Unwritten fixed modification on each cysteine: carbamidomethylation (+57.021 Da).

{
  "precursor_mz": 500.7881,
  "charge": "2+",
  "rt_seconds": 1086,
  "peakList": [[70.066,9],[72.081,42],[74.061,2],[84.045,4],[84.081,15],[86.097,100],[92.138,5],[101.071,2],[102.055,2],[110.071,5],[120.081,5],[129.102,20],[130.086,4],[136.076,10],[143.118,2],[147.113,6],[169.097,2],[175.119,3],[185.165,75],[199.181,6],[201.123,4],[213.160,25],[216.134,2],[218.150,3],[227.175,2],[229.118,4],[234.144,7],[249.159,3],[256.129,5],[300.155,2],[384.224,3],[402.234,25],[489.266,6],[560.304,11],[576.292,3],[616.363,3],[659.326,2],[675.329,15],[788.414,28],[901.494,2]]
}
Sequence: VILDASPASK
Match probability: 0.99
Chemical formula: C44H77N11O15 | Theoretical neutral mass: 999.5601 Da | Precursor error: +1.6 ppm | Matched intensity: 89% | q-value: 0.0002
Explained peaks: immonium L/I 86.097; a2 185.165; immonium V 72.081; y8 788.414; b2 213.160; y4 402.234; y1-H2O 129.102; y7 675.329; immonium K-NH3 84.081; y6 560.304; immonium P 70.066; y2 234.144; IL-CO internal 199.181; y1 147.113; y5 489.266; ASP internal 256.129; LD internal 229.118; y1-NH3 130.086; LD-CO internal 201.123; y4-H2O 384.224; IL internal 227.175; LDA internal 300.155; PA internal 169.097; y2-H2O 216.134; y9 901.494

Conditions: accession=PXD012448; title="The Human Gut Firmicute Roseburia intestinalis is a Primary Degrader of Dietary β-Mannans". In terms of species, the sample is from Roseburia intestinalis L1-82. The sample: strain: L1-82; genome: PRJNA30005; medium: YCFA with 0.5% acetylated galactoglucomannan; time: mid-exponential phase. The enzyme used for digestion was trypsin. Mass spectrometer: Q Exactive. Fragmentation method: HCD.